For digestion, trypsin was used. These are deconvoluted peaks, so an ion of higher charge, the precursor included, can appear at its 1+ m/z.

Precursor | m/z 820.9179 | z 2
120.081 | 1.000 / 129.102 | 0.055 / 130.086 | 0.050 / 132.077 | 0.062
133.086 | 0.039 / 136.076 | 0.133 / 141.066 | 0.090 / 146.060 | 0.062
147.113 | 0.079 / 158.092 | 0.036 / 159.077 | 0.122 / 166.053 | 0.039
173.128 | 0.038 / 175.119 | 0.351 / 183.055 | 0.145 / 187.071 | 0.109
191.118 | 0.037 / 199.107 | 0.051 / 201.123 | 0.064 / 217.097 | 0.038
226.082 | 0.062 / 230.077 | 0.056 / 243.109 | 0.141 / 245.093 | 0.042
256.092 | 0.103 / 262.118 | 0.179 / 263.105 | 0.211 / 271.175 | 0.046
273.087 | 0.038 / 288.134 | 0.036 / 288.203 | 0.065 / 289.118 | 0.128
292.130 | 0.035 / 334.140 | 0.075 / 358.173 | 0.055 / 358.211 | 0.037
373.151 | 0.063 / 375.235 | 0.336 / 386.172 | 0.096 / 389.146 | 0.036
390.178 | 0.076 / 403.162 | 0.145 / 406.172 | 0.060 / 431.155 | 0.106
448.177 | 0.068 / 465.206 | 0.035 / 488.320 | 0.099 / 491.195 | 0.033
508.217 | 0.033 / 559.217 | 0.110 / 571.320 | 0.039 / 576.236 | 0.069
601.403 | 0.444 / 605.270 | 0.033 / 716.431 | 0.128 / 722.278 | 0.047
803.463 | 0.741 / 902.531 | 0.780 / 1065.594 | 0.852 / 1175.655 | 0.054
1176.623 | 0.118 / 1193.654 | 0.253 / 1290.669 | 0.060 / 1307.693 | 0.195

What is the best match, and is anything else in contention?
N[+0.9840]AFNQYVSDLISIR (prob. 0.95)

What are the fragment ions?
imm(F) = 120.08, imm(Y) = 136.08, y1-NH3 = 158.09, a2 = 159.08, internal-IS-CO = 173.13, y1 = 175.12, b2 = 187.07, internal-IS = 201.12, internal-NQ = 243.11, internal-FN = 262.12, y2-NH3 = 271.18, y2 = 288.20, internal-QY = 292.13, b3 = 334.14, y3-NH3 = 358.21, y3 = 375.24, internal-FNQ = 390.18, internal-NQY = 406.17, b4-NH3 = 431.16, y4 = 488.32, b5-NH3 = 559.22, b5 = 576.24, y5 = 601.40, y6 = 716.43, b6-NH3 = 722.28, y7 = 803.46, y8 = 902.53, y9 = 1065.59, y10-NH3 = 1176.62, y10 = 1193.65, y11-NH3 = 1290.67, y11 = 1307.69

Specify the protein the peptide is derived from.
Polypeptide N-acetylgalactosaminyltransferase (SFRICE_023777, A0A2H1WZ65, Spodoptera frugiperda), residues 120 to 133 (other genes whose proteins hold it: 2).

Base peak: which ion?
The ion at m/z 120.081 is imm(F), corresponding to the immonium ion of phenylalanine.

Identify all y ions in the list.
y1, y2, y3, y4, y5, y6, y7, y8, y9, y10 and y11.

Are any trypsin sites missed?
No.